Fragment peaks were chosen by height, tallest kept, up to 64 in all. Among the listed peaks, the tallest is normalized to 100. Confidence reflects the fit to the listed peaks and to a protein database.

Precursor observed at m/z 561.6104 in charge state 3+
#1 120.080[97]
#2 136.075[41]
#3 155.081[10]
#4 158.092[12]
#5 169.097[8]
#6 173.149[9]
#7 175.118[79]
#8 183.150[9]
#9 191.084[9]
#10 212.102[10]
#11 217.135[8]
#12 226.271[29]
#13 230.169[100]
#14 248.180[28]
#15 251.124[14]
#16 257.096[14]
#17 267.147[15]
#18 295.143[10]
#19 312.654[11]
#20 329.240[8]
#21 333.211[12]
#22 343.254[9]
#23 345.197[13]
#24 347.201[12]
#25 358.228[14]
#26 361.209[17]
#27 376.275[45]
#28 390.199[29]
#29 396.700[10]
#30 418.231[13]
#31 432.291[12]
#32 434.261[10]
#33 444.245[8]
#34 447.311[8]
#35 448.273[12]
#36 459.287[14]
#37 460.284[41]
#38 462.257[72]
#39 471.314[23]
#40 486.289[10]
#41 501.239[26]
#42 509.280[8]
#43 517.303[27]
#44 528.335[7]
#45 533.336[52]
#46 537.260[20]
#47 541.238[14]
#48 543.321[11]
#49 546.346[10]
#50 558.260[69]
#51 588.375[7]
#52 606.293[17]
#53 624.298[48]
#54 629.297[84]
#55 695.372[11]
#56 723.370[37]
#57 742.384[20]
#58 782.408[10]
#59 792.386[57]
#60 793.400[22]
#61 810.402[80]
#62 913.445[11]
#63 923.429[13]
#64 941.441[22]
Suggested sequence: [TMT6plex]-C[Carbamidomethyl]FSVSMLAGPNDR, confident
Chemical formula: C68[13C]4H116N19[15N]O22S2
Calculated mass: 1681.8119 Da
Explained intensity: 55%
Source protein: Ubiquitin recognition factor in ER-associated degradation protein 1 (UFD1, Q92890)
Location: 25-37
Protein's organism: Homo sapiens
Explained peaks: 175.118 -> y1, 501.239 -> y4, 251.124 -> y4(2+), 558.260 -> y5, 629.297 -> y6, 742.384 -> y7, 390.199 -> b1, 624.298 -> b3, 723.370 -> b4, 810.402 -> b5, 941.441 -> b6, 158.092 -> y1-NH3, 541.238 -> y5-NH3, 606.293 -> b3-H2O, 792.386 -> b5-H2O, 923.429 -> b6-H2O, 695.372 -> a4, 782.408 -> a5, 913.445 -> a6, 155.081 -> internal GP, 212.102 -> internal PN, 120.080 -> imm. F, 230.169 -> intact tag

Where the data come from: The sample was prepared from Homo sapiens. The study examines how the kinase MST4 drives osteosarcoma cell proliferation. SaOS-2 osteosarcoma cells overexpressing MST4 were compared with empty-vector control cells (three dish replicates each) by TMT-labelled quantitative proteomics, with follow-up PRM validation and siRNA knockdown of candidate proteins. Sample conditions: strain: SaOS-2; material: osteosarcoma cells; tmt mix: MST4 overexpression and empty vector control, three replicates each. For digestion, trypsin was used. Acquired on Orbitrap Fusion with HCD.